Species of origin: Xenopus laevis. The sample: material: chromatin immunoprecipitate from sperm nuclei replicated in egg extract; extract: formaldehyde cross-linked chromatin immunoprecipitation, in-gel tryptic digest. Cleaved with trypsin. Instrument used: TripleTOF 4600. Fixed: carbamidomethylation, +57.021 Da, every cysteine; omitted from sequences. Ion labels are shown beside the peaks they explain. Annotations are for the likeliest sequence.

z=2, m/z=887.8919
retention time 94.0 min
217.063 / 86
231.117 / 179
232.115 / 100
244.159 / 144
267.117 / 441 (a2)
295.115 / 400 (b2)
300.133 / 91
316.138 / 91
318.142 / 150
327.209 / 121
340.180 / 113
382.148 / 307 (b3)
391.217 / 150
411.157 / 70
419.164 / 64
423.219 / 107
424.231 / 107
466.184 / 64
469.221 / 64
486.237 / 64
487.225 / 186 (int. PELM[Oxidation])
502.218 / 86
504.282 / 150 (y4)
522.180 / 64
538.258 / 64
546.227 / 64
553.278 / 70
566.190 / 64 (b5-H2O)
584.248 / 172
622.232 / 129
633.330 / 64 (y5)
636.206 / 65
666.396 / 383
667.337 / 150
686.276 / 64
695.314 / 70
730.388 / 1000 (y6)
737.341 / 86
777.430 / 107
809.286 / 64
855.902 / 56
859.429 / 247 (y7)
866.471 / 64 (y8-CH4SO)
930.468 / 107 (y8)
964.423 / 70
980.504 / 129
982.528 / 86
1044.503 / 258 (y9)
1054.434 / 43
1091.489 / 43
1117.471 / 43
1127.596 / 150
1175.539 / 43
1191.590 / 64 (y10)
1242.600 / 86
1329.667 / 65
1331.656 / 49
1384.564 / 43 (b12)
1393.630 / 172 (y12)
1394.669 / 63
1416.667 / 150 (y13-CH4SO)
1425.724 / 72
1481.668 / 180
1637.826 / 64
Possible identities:
#1 M[Oxidation]FSSDFNAEPELM[Oxidation]PK - 99%
PTMs: oxidation on M1 and oxidation on M13; Elemental formula: C77H115N17O27S2; Matched intensity: 44%; Bond coverage: 10 of 14; Neutral mass: 1773.769 Da; Residues whose order the peaks leave open: M1-F2, S4-D5, M13-K15